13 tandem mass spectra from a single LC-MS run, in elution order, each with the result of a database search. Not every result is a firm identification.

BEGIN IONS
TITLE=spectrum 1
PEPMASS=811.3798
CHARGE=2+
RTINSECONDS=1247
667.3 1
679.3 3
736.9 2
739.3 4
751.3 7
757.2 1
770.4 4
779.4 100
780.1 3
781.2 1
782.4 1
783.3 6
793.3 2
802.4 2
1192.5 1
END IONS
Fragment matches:
- 783.3: y7-H2O+
- 793.3: a6+
Likeliest peptide: (tmt)-TVSGSC(cam)M(ox)STGFSR
Estimated confidence: 60%
Other possibilities: something unlisted, probability 40%

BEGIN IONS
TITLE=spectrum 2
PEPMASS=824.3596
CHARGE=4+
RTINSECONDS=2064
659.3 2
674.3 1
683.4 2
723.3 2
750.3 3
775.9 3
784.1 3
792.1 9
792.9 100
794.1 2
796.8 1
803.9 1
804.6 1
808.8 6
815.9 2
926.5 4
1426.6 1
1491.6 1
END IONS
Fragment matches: -
Likeliest peptide: (tmt)-EGGIDM(ox)DAFQEREEGHAGPDDNEEVM(ox)R
Estimated confidence: 60%
Other possibilities: something unlisted, probability 40%

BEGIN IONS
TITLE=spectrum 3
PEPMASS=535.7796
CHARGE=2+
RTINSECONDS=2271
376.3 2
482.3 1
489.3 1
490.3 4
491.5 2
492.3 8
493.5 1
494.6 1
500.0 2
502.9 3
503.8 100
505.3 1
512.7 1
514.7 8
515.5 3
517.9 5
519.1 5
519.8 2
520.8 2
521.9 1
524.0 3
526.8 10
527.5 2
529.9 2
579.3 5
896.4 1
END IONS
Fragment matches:
- 579.3: y5+
- 492.3: b2+
- 526.8: precursor-H2O++
Likeliest peptide: (tmt)-FDM(ox)GSLR
Estimated confidence: 90%
Modified residues: a TMT 6/10/11-plex tag on the N-terminus and oxidation on M3
Formula: C43[13C]4H76N11[15N]O14S
Matched intensity: 13%
Bond coverage: 1 of 6

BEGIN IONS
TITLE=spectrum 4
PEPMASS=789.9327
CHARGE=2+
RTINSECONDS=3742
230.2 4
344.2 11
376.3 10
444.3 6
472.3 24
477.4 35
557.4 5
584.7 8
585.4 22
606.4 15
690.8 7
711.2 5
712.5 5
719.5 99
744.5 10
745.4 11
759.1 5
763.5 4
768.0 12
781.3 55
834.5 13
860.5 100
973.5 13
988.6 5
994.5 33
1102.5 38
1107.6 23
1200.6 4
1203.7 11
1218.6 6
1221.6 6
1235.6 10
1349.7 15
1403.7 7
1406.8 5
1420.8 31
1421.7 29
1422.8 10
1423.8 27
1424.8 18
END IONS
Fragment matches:
- 376.3: y1+
- 477.4: y2+
- 606.4: y3+
- 719.5: y4+
- 834.5: y5+
- 994.5: y6+
- 1107.6: y7+
- 1235.6: y8+
- 344.2: b1+
- 472.3: b2+
- 585.4: b3+
- 745.4: b4+
- 860.5: b5+
- 973.5: b6+
- 1102.5: b7+
- 1203.7: b8+
- 1218.6: y8-NH3+
- 444.3: a2+
- 557.4: a3+
- 781.3: precursor-H2O++
Likeliest peptide: (tmt)-NQLC(cam)DLETK(tmt)
Estimated confidence: 99%
Modified residues: a TMT 6/10/11-plex tag on the N-terminus, carbamidomethylation on C4 and a TMT 6/10/11-plex tag on K9
Formula: C61[13C]8H117N15[15N]2O22S
Matched intensity: 71%
Bond coverage: 8 of 8

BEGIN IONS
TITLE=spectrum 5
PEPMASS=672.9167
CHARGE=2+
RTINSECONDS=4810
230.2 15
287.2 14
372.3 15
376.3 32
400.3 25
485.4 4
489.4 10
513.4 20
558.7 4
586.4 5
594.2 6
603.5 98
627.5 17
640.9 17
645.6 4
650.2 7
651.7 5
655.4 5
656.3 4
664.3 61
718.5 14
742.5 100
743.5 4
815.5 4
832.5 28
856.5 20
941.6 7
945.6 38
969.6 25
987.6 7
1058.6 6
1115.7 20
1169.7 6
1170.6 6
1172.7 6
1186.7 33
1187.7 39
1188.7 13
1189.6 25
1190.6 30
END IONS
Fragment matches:
- 376.3: y1+
- 489.4: y2+
- 603.5: y3+
- 718.5: y4+
- 832.5: y5+
- 945.6: y6+
- 1058.6: y7+
- 287.2: b1+
- 400.3: b2+
- 513.4: b3+
- 627.5: b4+
- 742.5: b5+
- 856.5: b6+
- 969.6: b7+
- 586.4: y3-NH3+
- 815.5: y5-NH3+
- 372.3: a2+
- 485.4: a3+
- 941.6: a7+
- 664.3: precursor-H2O++
- 743.5: b5+ 13C
Likeliest peptide: (tmt)-GILNDNIK(tmt)
Estimated confidence: 99%
Modified residues: a TMT 6/10/11-plex tag on the N-terminus and a TMT 6/10/11-plex tag on K8
Formula: C54[13C]8H107N13[15N]2O17
Matched intensity: 68%
Bond coverage: 7 of 7

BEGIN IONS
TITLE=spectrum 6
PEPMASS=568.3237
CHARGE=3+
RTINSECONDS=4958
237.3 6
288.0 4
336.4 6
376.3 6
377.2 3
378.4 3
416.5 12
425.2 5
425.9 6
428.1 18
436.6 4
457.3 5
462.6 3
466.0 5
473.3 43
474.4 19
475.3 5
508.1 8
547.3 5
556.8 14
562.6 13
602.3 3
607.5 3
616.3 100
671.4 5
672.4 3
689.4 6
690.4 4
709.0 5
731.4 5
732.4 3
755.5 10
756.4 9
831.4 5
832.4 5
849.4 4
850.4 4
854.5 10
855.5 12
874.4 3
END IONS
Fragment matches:
- 376.3: y1+
- 473.3: y2+
- 237.3: y2++
- 689.4: y4+
- 849.4: y5+
- 425.2: y5++
- 457.3: b2+
- 755.5: b5+
- 378.4: b5++
- 854.5: b6+
- 428.1: b6++
- 616.3: b9++
- 831.4: y5-H2O+
- 562.6: precursor-H2O+++
Likeliest peptide: (tmt)-NIIGQVC(cam)DTPK(tmt)
Estimated confidence: 99%
Modified residues: a TMT 6/10/11-plex tag on the N-terminus, carbamidomethylation on C7 and a TMT 6/10/11-plex tag on K11
Formula: C68[13C]8H129N17[15N]2O22S
Matched intensity: 60%
Bond coverage: 6 of 10

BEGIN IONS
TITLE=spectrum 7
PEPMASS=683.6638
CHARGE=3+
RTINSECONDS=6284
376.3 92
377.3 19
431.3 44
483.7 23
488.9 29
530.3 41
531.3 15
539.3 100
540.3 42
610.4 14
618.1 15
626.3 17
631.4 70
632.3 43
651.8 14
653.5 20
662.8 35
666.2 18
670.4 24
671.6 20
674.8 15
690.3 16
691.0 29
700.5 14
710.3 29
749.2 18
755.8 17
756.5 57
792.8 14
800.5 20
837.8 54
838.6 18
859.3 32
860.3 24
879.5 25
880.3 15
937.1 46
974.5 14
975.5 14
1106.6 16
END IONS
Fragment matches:
- 376.3: y1+
- 539.3: y2+
- 670.4: y3+
- 431.3: b2+
- 530.3: b3+
- 631.4: b4+
- 974.5: b7+
- 690.3: b10++
- 755.8: b11++
- 837.8: b12++
- 377.3: y1+ 13C
- 531.3: b3+ 13C
- 540.3: y2+ 13C
Likeliest peptide: (tmt)-NSVTPDMM(ox)EEMYK(tmt)
Estimated confidence: 85%
Other possibilities: (tmt)-NSVTPDM(ox)MEEMYK(tmt), probability 10%
Too few site-determining ions to place the modification firmly.
Modified residues: a TMT 6/10/11-plex tag on the N-terminus, oxidation on M8 and a TMT 6/10/11-plex tag on K13
Formula: C81[13C]8H143N17[15N]2O29S3
Matched intensity: 46%
Bond coverage: 7 of 12

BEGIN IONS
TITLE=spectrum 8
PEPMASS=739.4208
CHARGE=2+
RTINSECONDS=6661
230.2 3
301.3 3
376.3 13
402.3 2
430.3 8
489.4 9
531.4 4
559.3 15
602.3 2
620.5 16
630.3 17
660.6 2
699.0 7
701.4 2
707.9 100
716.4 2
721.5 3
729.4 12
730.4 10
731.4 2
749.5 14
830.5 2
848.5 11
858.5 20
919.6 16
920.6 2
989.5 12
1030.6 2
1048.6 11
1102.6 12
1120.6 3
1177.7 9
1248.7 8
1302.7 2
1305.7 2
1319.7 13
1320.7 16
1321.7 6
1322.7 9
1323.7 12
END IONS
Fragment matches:
- 376.3: y1+
- 489.4: y2+
- 620.5: y3+
- 749.5: y4+
- 848.5: y5+
- 919.6: y6+
- 1048.6: y7+
- 1177.7: y8+
- 301.3: b1+
- 430.3: b2+
- 559.3: b3+
- 630.3: b4+
- 729.4: b5+
- 858.5: b6+
- 989.5: b7+
- 1102.6: b8+
- 1030.6: y7-H2O+
- 402.3: a2+
- 531.4: a3+
- 701.4: a5+
- 920.6: y6+ 13C
Likeliest peptide: (tmt)-AEEAVEMLK(tmt)
Estimated confidence: 99%
Modified residues: a TMT 6/10/11-plex tag on the N-terminus and a TMT 6/10/11-plex tag on K9
Formula: C59[13C]8H114N12[15N]2O20S
Matched intensity: 51%
Bond coverage: 8 of 8

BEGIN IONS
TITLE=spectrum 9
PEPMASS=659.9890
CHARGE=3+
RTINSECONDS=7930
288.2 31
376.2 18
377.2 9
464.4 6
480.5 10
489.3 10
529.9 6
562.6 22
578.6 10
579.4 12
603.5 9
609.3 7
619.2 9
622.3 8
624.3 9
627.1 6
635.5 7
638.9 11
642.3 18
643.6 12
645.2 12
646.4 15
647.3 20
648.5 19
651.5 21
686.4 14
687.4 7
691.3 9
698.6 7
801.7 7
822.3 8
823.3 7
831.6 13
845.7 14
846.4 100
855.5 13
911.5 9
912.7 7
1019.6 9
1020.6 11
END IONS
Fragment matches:
- 288.2: y2+
- 691.3: y5+
- 822.3: y6+
- 480.5: y7++
- 529.9: y8++
- 603.5: y9++
- 801.7: y13++
- 686.4: b4+
- 1019.6: b7+
- 578.6: b8++
- 845.7: b12++
- 635.5: b9-H2O++
- 687.4: b4+ 13C
Likeliest peptide: (tmt)-FPPDSFVHMC(cam)QDLR
Estimated confidence: 99%
Modified residues: a TMT 6/10/11-plex tag on the N-terminus and carbamidomethylation on C10
Formula: C85[13C]4H133N22[15N]O24S2
Matched intensity: 26%
Bond coverage: 8 of 13

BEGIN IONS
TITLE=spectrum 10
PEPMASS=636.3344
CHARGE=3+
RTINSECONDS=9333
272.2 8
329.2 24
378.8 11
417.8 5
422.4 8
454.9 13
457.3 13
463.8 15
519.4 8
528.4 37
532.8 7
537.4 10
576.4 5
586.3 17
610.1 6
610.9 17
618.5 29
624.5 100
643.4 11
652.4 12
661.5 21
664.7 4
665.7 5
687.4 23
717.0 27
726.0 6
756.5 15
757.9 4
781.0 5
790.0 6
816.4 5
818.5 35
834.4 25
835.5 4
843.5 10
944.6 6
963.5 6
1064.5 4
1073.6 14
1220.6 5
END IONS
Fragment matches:
- 272.2: y2+
- 457.3: y4+
- 586.3: y5+
- 687.4: y6+
- 834.4: y7+
- 417.8: y7++
- 963.5: y8+
- 1064.5: y9+
- 532.8: y9++
- 576.4: y10++
- 643.4: b3+
- 756.5: b4+
- 378.8: b4++
- 843.5: b5+
- 422.4: b5++
- 944.6: b6+
- 1073.6: b7+
- 537.4: b7++
- 1220.6: b8+
- 610.9: b8++
- 661.5: b9++
- 726.0: b10++
- 818.5: b12++
- 816.4: y7-H2O+
- 528.4: b7-H2O++
- 652.4: b9-H2O++
- 717.0: b10-H2O++
- 329.2: y3+ or b1+
- 835.5: y7+ 13C
Likeliest peptide: (tmt)-VWQLSTEFTEQGPR
Estimated confidence: 99%
Modified residues: a TMT 6/10/11-plex tag on the N-terminus
Formula: C83[13C]4H132N21[15N]O26
Matched intensity: 67%
Bond coverage: 9 of 13

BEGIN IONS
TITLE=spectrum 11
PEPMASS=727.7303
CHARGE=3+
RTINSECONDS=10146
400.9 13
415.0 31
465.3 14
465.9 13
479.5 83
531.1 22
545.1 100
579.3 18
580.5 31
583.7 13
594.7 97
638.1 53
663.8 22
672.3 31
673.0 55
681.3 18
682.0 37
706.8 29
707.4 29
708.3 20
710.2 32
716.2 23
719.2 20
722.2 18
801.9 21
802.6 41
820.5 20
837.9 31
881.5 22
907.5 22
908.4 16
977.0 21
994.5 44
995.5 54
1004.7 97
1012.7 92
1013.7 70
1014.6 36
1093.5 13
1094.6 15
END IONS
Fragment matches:
- 579.3: y5+
- 707.4: y6+
- 820.5: y7+
- 907.5: y8+
- 994.5: y9+
- 1093.5: y10+
- 415.0: b3++
- 479.5: b4++
- 545.1: b5++
- 594.7: b6++
- 638.1: b7++
- 681.3: b8++
- 801.9: b10++
- 837.9: b11++
- 881.5: b12++
- 908.4: y8+ 13C
Likeliest peptide: (tmt)-K(tmt)LQEMVSSIQASMDR
Estimated confidence: 99%
Modified residues: a TMT 6/10/11-plex tag on the N-terminus and a TMT 6/10/11-plex tag on K1
Formula: C86[13C]8H163N23[15N]2O29S2
Matched intensity: 43%
Bond coverage: 10 of 14

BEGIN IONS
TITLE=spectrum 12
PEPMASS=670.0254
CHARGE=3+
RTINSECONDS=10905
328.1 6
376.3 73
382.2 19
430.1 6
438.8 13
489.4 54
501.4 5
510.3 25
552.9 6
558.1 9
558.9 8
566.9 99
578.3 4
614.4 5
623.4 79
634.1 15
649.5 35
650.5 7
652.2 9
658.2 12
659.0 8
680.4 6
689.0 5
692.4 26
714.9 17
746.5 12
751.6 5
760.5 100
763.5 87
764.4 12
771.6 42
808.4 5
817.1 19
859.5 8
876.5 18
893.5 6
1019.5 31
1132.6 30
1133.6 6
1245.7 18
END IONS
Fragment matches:
- 376.3: y1+
- 489.4: y2+
- 649.5: y3+
- 763.5: y4+
- 382.2: y4++
- 876.5: y5+
- 438.8: y5++
- 552.9: y7++
- 578.3: b3+
- 692.4: b4+
- 1019.5: b7+
- 510.3: b7++
- 1132.6: b8+
- 566.9: b8++
- 1245.7: b9+
- 623.4: b9++
- 680.4: b10++
- 760.5: b11++
- 817.1: b12++
- 746.5: y4-NH3+
- 859.5: y5-NH3+
- 501.4: b7-H2O++
- 614.4: b9-H2O++
- 751.6: b11-H2O++
- 650.5: y3+ 13C
- 764.4: y4+ 13C
- 1133.6: b8+ 13C
Likeliest peptide: (tmt)-NSFNPDDIINC(cam)LK(tmt)
Estimated confidence: 99%
Modified residues: a TMT 6/10/11-plex tag on the N-terminus, carbamidomethylation on C11 and a TMT 6/10/11-plex tag on K13
Formula: C82[13C]8H144N20[15N]2O27S
Matched intensity: 85%
Bond coverage: 9 of 12

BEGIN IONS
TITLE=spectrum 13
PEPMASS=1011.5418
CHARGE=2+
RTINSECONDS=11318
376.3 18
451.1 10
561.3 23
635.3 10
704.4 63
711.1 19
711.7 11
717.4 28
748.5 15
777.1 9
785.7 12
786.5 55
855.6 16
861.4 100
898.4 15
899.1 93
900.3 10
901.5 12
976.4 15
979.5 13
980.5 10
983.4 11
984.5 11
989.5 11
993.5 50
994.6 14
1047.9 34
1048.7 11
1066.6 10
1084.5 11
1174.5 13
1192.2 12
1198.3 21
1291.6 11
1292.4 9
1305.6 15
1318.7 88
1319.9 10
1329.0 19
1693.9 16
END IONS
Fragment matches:
- 717.4: y7+
- 1318.7: y12+
- 704.4: b4+
- 1305.6: b9+
- 561.3: a3+
- 1693.9: y15+ or b13+
- 1319.9: y12+ 13C
Likeliest peptide: (tmt)-VLFDPFELDTSVTPGR
Estimated confidence: 60%
Other possibilities: something unlisted, probability 40%

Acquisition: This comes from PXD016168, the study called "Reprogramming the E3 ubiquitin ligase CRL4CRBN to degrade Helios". Source organism: Homo sapiens. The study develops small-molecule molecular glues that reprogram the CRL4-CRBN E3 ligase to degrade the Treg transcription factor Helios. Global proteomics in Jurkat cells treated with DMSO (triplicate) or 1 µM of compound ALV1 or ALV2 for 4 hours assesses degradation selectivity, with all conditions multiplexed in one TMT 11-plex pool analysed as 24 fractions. The sample: run type: fraction series; strain: Jurkat; material: cells; health: T-cell acute lymphoblastic leukemia cell line; time: 4 hours; tmt channels: vehicle (DMSO) x3, ALV1 1 µM, ALV2 1 µM; fraction: 7. Digestion of the proteins employed trypsin. Acquisition: CID on Orbitrap Fusion Lumos. The fragment scans are low resolution (about ±0.5 m/z).